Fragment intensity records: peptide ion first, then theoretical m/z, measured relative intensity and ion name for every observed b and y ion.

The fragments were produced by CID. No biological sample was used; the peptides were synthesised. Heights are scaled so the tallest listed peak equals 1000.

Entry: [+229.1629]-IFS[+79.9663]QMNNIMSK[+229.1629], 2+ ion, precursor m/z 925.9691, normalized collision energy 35
343.2543(470) [b1], 376.2757(420) [y1]
463.3078(530) [y2], 490.3227(510) [b2]
594.3483(720) [y3], 657.3210(40) [b3]
681.3115(40) [y9 2+], 707.4323(370) [y4]
754.8456(60) [y10 2+], 785.3796(120) [b4]
821.4752(440) [y5], 916.4201(230) [b5]
935.5182(380) [y6], 1030.4630(230) [b6]
1066.5586(530) [y7], 1144.5060(150) [b7]
1194.6172(1000) [y8], 1257.5901(300) [b8]
1361.6156(210) [y9], 1388.6305(170) [b9]
1475.6626(60) [b10], 1508.6840(160) [y10]

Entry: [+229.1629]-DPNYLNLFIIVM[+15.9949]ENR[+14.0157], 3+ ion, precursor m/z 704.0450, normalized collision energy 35
303.1775(140) [y2], 345.1971(60) [b1]
396.2076(80) [y6 2+], 432.2201(200) [y3]
442.2499(20) [b2], 452.7497(120) [y7 2+]
526.2839(160) [y8 2+], 556.2928(140) [b3]
579.2555(520) [y4], 582.8259(100) [y9 2+]
678.3239(1000) [y5], 696.3894(60) [y11 2+]
719.3562(180) [b4], 777.9211(40) [y12 2+]
791.4080(680) [y6], 832.4402(160) [b5]
834.9425(60) [y13 2+], 883.4689(40) [y14 2+]
904.4921(560) [y7], 946.4832(260) [b6]
1051.5604(160) [y8], 1059.5673(260) [b7]
1164.6445(80) [y9], 1206.6356(180) [b8]
1278.6875(40) [y10], 1319.7197(120) [b9]
1432.8037(40) [b10], 1531.8722(20) [b11]

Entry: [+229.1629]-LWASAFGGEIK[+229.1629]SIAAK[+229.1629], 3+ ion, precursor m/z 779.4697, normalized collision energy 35
316.2206(20) [y4 2+], 343.2543(240) [b1]
359.7367(30) [y5 2+], 376.2757(410) [y1]
447.3128(150) [y2], 518.3500(310) [y3]
529.3336(230) [b2], 538.3656(130) [y6 2+]
594.9077(370) [y7 2+], 600.3707(250) [b3]
631.4340(160) [y4], 659.4290(100) [y8 2+]
687.4027(250) [b4], 716.4504(260) [y10 2+]
718.4661(370) [y5], 758.4398(460) [b5]
789.9846(150) [y11 2+], 809.9715(440) [b11 2+]
825.5032(220) [y12 2+], 853.4875(340) [b12 2+]
869.0192(540) [y13 2+], 904.5377(510) [y14 2+]
905.5082(250) [b6], 910.0295(280) [b13 2+]
945.5481(310) [b14 2+], 962.5297(90) [b7]
981.0667(290) [b15 2+], 997.5774(1000) [y15 2+]
1019.5512(50) [b8], 1075.7240(100) [y6]
1148.5938(140) [b9], 1188.8080(20) [y7]
1261.6779(60) [b10], 1317.8506(10) [y8]
1374.8721(20) [y9], 1431.8936(30) [y10]
1578.9619(20) [y11], 1618.9358(10) [b11]
1819.0519(10) [b13]

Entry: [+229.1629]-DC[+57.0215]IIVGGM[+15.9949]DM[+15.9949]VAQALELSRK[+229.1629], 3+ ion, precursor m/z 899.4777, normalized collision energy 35
376.2757(333) [y1], 618.3119(333) [b3]
731.3959(667) [b4], 745.9318(667) [y11 2+]
830.4644(1000) [b5], 861.5355(333) [y5]
876.9629(333) [y13 2+], 887.4858(333) [b6]
1206.5696(667) [b9]